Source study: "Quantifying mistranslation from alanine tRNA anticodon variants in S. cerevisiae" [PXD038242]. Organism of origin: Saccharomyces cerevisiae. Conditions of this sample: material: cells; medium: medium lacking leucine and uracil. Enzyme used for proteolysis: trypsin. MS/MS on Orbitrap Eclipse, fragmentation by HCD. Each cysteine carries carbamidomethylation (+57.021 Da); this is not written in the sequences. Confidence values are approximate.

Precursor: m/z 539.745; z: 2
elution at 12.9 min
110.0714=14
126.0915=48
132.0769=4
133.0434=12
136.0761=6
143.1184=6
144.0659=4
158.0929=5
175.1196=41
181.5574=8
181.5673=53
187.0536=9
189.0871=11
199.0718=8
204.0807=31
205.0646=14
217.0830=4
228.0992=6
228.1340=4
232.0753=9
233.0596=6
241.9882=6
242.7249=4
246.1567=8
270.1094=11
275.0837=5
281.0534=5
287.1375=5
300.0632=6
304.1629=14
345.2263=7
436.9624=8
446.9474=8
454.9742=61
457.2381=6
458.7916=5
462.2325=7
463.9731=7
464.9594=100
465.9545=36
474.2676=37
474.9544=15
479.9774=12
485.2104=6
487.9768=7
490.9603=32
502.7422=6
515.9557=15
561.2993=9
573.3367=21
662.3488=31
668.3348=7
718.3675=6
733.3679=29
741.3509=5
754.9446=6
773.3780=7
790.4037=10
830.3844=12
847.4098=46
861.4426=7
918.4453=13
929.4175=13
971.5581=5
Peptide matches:
1. CANCVK(ac)ER (confidence 0.99)
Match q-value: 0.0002
Annotated peaks: 126.0915 [immonium K(ac)-17], 133.0434 [a1], 143.1184 [immonium K(ac)], 158.0929 [y1-17], 175.1196 [y1], 204.0807 [a2], 232.0753 [b2], 287.1375 [y2-17], 304.1629 [y2], 457.2381 [y3-17], 474.2676 [y3], 573.3367 [y4], 733.3679 [y5], 830.3844 [y6-17], 847.4098 [y6], 918.4453 [y7]